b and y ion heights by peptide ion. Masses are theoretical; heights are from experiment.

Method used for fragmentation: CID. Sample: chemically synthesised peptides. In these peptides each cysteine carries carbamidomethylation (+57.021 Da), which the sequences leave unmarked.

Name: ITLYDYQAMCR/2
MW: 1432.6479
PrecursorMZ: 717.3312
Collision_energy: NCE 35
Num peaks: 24
215.139 6 b2
328.223 4 b3
333.147 3 y5++
335.150 24 y2
414.678 4 y6++
466.190 36 y3
472.192 6 y7++
491.286 15 b4
537.227 64 y4
553.723 15 y8++
606.313 24 b5
610.265 64 y9++
660.789 19 y10++
665.286 54 y5
769.377 13 b6
828.349 55 y6
897.435 25 b7
943.376 100 y7
968.472 19 b8
1099.513 18 b9
1106.439 93 y8
1219.523 37 y9
1259.543 15 b10
1320.571 6 y10

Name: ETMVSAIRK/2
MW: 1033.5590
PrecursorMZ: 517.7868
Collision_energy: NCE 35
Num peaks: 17
231.098 6 b2
287.687 2 y5++
303.214 10 y2
337.221 4 y6++
362.138 13 b3
402.742 30 y7++
416.298 14 y3
444.734 4 b8++
453.265 29 y8++
461.206 7 b4
487.335 21 y4
548.238 1 b5
574.367 100 y5
619.276 1 b6
673.436 37 y6
804.476 22 y7
888.461 11 b8

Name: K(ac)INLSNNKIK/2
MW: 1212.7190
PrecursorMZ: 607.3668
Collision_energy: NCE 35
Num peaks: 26
260.197 6 y2
284.197 17 b2
299.682 6 b5++
308.692 2 y5++
352.208 1 y6++
356.703 3 b6++
388.292 4 y3
398.240 19 b3
408.751 1 y7++
413.725 2 b7++
465.772 8 y8++
477.772 17 b8++
502.335 7 y4
511.324 20 b4
522.314 5 y9++
534.314 9 b9++
598.356 100 b5
616.378 9 y5
703.410 34 y6
712.399 3 b6
816.494 21 y7
826.442 4 b7
930.537 70 y8
954.537 11 b8
1043.621 4 y9
1067.621 45 b9

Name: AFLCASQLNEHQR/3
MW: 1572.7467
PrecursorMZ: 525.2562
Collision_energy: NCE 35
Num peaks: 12
219.113 13 b2
220.622 2 y3++
332.197 5 b3
440.236 1 y3
462.736 1 y7++
492.228 3 b4
506.252 13 y8++
541.771 11 y9++
563.265 2 b5
621.786 47 y10++
678.328 100 y11++
751.862 2 y12++

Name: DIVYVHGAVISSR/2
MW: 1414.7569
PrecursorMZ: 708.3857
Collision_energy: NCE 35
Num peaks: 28
229.118 7 b2
262.151 1 y2
328.187 20 b3
349.183 6 y3
413.730 19 y8++
462.267 10 y4
463.264 14 y9++
491.250 19 b4
544.796 40 y10++
561.336 10 y5
577.814 1 b11++
590.318 12 b5
594.330 30 y11++
621.330 1 b12++
632.373 9 y6
650.872 14 y12++
689.394 68 y7
727.377 18 b6
784.399 5 b7
826.453 100 y8
855.436 7 b8
925.521 34 y9
954.504 9 b9
1067.588 7 b10
1088.585 22 y10
1154.620 2 b11
1187.653 4 y11
1241.652 7 b12

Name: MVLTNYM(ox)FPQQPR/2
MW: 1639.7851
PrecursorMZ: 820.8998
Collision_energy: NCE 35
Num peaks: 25
272.172 23 y2
344.200 4 b3
400.230 10 y3
445.248 4 b4
460.226 1 y7++
528.289 7 y4
541.758 7 y8++
559.291 5 b5
598.779 3 y9++
625.342 100 y5
649.303 16 y10++
705.845 51 y11++
722.354 10 b6
755.380 4 y12++
772.410 44 y6
869.390 10 b7
919.445 31 y7
1016.458 27 b8
1082.509 21 y8
1113.511 2 b9
1196.552 17 y9
1241.569 7 b10
1297.599 15 y10
1369.628 32 b11
1410.683 4 y11

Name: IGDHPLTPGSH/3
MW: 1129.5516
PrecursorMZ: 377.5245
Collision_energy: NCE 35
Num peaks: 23
156.077 8 y1
171.113 6 b2
199.095 42 y4++
212.103 1 b4++
243.109 5 y2
249.619 8 y5++
260.629 3 b5++
286.140 3 b3
300.130 19 y3
306.161 4 y6++
317.171 13 b6++
354.687 52 y7++
367.695 92 b7++
397.183 70 y4
423.199 21 b4
480.730 21 y9++
488.248 5 b10++
498.231 16 y5
509.241 100 y10++
520.251 4 b5
633.336 4 b6
708.367 3 y7
734.383 12 b7

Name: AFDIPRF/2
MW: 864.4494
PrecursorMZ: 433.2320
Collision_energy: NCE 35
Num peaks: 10
166.086 2 y1
219.113 35 b2
334.140 28 b3
350.692 2 b6++
397.713 5 y6++
419.240 76 y3
447.224 21 b4
532.324 16 y4
647.351 100 y5
700.378 2 b6

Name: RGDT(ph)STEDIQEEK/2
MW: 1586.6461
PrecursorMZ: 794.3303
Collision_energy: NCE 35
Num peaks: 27
276.155 16 y2
329.157 26 b3
405.198 13 y3
471.664 1 b8++
510.171 13 b4
528.206 3 b9++
533.257 17 y4
592.235 1 b10++
597.203 2 b5
646.341 100 y5
656.756 4 b11++
698.250 3 b6
716.280 2 y12++
721.278 7 b12++
761.368 24 y6
827.293 13 b7
890.410 7 y7
942.320 68 b8
991.458 14 y8
1055.404 31 b9
1078.490 82 y9
1183.463 19 b10
1259.504 10 y10
1312.505 27 b11
1374.531 4 y11
1431.552 2 y12
1441.548 17 b12